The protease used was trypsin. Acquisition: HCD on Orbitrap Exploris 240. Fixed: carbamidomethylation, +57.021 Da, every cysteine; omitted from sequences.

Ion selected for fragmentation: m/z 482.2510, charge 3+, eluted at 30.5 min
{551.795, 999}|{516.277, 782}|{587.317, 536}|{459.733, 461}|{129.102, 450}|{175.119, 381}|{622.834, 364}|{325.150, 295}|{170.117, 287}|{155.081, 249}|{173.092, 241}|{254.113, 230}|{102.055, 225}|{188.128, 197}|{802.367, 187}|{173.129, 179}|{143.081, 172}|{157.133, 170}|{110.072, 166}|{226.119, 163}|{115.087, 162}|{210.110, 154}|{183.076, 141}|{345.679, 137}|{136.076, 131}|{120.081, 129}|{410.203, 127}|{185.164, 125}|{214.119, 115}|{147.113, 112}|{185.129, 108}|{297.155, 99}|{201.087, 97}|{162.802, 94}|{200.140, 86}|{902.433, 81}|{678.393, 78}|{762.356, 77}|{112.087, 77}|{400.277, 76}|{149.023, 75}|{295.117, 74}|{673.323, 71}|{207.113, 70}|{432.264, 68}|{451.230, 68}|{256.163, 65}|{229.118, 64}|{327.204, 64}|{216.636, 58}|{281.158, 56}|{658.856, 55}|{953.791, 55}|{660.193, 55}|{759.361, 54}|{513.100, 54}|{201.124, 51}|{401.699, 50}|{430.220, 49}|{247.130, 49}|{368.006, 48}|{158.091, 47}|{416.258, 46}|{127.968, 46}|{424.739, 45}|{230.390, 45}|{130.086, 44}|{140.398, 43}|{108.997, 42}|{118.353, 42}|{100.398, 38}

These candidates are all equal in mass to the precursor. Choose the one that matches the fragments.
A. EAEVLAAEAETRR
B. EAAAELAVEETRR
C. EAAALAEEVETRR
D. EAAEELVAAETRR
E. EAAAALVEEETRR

E, that is, EAAAALVEEETRR. How many b and y ions match? 6 for A, 9 for B, 9 for C, 7 for D and 12 for E.

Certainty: high, 99%
Fragment matches: 175.119 (y1) | 432.264 (y3) | 216.636 (y3^2) | 281.158 (y4^2) | 345.679 (y5^2) | 410.203 (y6^2) | 459.733 (y7^2) | 516.277 (y8^2) | 551.795 (y9^2) | 587.317 (y10^2) | 622.834 (y11^2) | 201.087 (b2) | 158.091 (y1-NH3) | 673.323 (y5-NH3) | 802.367 (y6-NH3) | 451.230 (y7-NH3^2) | 183.076 (b2-H2O) | 254.113 (b3-H2O) | 325.150 (b4-H2O) | 102.055 (a1) | 173.092 (a2) | 115.087 (AA-CO internal) | 143.081 (AA internal) | 157.133 (AL-CO internal) | 185.129 (AL internal) | 201.124 (VE-CO internal) | 214.119 (AAA internal) | 229.118 (VE internal) | 256.163 (AAL internal) | 327.204 (AAAL internal) | 112.087 (imm R-NH3)